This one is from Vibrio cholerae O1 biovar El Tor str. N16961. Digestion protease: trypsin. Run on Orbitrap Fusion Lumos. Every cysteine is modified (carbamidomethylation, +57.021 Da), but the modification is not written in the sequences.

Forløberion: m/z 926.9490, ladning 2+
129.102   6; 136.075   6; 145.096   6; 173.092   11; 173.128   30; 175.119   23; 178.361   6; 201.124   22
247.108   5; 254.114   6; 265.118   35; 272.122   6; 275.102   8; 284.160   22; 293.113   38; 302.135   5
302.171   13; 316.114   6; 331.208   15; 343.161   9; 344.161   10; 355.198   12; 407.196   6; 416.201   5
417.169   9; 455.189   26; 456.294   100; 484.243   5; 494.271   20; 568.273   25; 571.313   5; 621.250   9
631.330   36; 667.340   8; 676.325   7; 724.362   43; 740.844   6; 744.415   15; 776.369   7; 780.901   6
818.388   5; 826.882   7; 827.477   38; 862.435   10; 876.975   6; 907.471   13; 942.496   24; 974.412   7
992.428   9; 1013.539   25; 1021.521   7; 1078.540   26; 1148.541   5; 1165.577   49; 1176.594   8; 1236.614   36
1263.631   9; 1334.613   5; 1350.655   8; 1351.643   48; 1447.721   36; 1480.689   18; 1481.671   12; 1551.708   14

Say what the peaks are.
175.119 [y1], 331.208 [y3], 494.271 [y4], 631.330 [y5], 744.415 [y6], 907.471 [y7], 1021.521 [y8], 1078.540 [y9], 1165.577 [y10], 1236.614 [y11], 1351.643 [y12], 676.325 [y12++], 1480.689 [y13], 740.844 [y13++], 1551.708 [y14], 776.369 [y14++], 826.882 [y15++], 201.124 [b2], 302.171 [b3], 1148.541 [y10-NH3], 1334.613 [y12-NH3], 284.160 [b3-H2O], 355.198 [b4-H2O], 484.243 [b5-H2O], 173.128 [a2], 145.096 [TA-CO internal], 173.092 [TA internal], 302.135 [TAE internal], 316.114 [AED internal], 136.075 [Imm-Y]

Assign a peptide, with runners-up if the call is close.
1. SLTAEDASGNYIHYGVR, 99%

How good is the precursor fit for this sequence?
The theoretical value, m/z 926.9448, yields a relative error of +4.5 ppm.

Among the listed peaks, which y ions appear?
y1, y3, y4, y5, y6, y7, y8, y9, y10, y11, y12, y13, y14 and y15.

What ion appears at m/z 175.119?
That's y1 at m/z 175.119, in other words the last residue (R), charge 1+.